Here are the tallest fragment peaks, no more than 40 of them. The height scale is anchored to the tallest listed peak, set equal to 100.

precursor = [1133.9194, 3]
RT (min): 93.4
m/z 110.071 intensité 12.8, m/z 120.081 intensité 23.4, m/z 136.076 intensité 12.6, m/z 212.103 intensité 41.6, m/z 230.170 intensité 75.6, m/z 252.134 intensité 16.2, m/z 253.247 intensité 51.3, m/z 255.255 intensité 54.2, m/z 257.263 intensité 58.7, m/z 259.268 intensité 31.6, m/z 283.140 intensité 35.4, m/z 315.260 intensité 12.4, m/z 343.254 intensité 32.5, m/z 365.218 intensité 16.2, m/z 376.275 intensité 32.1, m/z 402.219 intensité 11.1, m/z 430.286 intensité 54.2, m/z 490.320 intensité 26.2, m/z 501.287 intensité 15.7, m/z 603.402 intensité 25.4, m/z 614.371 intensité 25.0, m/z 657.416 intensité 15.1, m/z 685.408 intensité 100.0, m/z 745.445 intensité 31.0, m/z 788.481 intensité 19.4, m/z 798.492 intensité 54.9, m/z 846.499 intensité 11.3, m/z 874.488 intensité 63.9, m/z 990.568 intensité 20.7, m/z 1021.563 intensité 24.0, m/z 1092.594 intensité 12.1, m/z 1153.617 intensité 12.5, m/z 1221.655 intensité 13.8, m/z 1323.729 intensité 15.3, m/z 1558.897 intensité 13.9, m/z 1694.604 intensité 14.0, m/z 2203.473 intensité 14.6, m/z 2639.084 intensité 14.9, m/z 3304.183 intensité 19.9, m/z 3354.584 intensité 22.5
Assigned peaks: 120.081 -> immonium F; 136.076 -> immonium Y; 230.170 -> intact tag; 283.140 -> PNA internal; 315.260 -> a1; 343.254 -> b1; 376.275 -> y1; 430.286 -> b2; 490.320 -> y2; 603.402 -> y3; 657.416 -> y4-NH3; 745.445 -> b5; 788.481 -> y5; 874.488 -> b6; 990.568 -> y7; 1021.563 -> b7; 1092.594 -> b8; 1153.617 -> y8; 1323.729 -> y10
Plausible peptides:
  (+229.16)-LSPFAEFAESGDSNPNALGLYMANALNK(+229.16), probability 0.99
Elemental formula: C146[13C]8H237N35[15N]2O47S
Calculated monoisotopic mass: 3398.7222 Da
Matched intensity: 47%
Protein's organism: Pisum sativum
Order taken from the database: P3-A5, E9-L18, G19-L20, M22-A23, N24-A25

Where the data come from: Sample: Lathyrus oleraceus subsp. oleraceus. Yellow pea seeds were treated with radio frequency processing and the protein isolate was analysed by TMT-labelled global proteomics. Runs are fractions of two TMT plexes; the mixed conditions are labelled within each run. The sample: material: seed protein isolate. Peptides were produced with trypsin as the protease. The data come from Q Exactive.